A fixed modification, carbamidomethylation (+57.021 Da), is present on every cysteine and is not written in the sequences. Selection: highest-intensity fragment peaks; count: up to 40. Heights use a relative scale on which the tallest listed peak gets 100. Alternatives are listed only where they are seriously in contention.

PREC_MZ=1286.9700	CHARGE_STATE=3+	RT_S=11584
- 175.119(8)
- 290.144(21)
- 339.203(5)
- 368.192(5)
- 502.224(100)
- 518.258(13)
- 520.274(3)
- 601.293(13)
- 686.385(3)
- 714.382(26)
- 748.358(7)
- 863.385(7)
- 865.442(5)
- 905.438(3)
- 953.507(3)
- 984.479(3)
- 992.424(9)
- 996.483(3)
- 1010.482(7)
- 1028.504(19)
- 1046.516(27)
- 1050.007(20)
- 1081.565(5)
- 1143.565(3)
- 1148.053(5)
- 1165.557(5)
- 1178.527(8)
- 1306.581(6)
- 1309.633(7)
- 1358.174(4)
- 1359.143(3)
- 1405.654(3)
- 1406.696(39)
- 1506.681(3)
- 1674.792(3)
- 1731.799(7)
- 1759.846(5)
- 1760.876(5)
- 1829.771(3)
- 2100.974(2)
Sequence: LFGTSPATEAAPPPPEPVPAAEGPATVQSVEDFVPDDR
Certainty: 0.90
Precursor mass error: +6.4 ppm
Taxon: Homo sapiens
Peak assignments:
ion	m/z
y1	175.119
y2	290.144
internal VPAA	339.203
y4	502.224
internal PPPPE	518.258
internal PPEPV	520.274
y5	601.293
y6	748.358
y7	863.385
y8	992.424
b11-H2O	1028.504
b11	1046.516
b12	1143.565
y10	1178.527
y11	1306.581
y12	1405.654
y13	1506.681
y15	1674.792
y16	1731.799

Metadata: The biological source of the sample is Homo sapiens. Enzyme used for proteolysis: trypsin. Fragmentation method: HCD.